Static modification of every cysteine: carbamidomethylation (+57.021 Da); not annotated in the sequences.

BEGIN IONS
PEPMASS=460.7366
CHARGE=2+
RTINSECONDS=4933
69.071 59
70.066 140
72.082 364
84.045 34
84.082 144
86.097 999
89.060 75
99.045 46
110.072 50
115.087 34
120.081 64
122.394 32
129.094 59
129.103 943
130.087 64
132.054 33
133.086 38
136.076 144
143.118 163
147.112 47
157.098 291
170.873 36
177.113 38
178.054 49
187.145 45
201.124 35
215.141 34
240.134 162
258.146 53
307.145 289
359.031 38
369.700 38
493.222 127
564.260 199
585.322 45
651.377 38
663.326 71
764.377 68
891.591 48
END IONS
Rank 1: (+43.01)-ITVAWCK (0.99)
PTMs: carbamylation on the N-terminus
Calculated monoisotopic mass: 919.4586 Da
Precursor error: +0.1 ppm
Explained intensity: 74%
Cleavages seen: 6 of 6
Protein: DNA topoisomerase 1 (TOP1, P11387)
Location: 728-734
Taxon: Homo sapiens
Precursor neutral mass: 919.459 Da
Residues the ladder does not order: none
Peak annotations: 72.082 is immonium V; 84.082 is immonium K-NH3; 86.097 is immonium L/I; 129.103 is a1; 130.087 is y1-NH3; 147.112 is y1; 157.098 is b1; 201.124 is int. TV; 240.134 is b2-H2O; 258.146 is b2; 307.145 is y2; 493.222 is y3; 564.260 is y4; 663.326 is y5; 764.377 is y6

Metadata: The analysed material came from Homo sapiens. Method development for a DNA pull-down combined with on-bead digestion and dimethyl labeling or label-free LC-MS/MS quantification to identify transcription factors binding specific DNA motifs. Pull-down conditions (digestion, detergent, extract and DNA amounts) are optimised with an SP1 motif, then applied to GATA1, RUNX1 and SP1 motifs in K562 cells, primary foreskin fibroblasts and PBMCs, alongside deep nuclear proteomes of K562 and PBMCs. Sample conditions: treatment: SP1 motif DNA; method: label-free; reduction/alkylation: DTT and iodoacetamide. The proteins underwent trypsin digestion. MS/MS fragmentation: HCD.